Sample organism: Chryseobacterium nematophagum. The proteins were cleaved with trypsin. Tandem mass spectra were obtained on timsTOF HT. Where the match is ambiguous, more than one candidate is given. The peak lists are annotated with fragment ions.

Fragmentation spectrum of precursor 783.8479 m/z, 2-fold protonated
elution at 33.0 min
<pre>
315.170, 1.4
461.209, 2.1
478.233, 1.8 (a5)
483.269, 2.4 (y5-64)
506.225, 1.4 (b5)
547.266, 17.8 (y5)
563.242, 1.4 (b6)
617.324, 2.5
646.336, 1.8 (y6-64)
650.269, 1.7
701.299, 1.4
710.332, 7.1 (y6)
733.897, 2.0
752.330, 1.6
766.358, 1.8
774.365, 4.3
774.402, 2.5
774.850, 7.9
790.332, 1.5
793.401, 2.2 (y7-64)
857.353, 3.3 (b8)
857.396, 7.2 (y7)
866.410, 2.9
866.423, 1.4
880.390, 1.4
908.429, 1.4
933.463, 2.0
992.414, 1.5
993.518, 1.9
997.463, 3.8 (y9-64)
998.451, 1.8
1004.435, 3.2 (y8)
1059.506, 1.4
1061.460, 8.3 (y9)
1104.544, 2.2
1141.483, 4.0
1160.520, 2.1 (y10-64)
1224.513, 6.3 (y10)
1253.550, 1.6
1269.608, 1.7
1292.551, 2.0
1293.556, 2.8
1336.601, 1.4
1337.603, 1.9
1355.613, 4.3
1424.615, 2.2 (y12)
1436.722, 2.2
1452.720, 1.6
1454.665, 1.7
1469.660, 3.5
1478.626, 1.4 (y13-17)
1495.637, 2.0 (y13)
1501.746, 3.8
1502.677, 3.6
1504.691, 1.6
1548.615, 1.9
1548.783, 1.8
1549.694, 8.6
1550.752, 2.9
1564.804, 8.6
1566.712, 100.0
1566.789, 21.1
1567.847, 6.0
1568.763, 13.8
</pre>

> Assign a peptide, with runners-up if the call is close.
AAAEYGM(ox)FYPM(ox)GAR
Confidence: 99%

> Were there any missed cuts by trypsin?
No missed cleavages.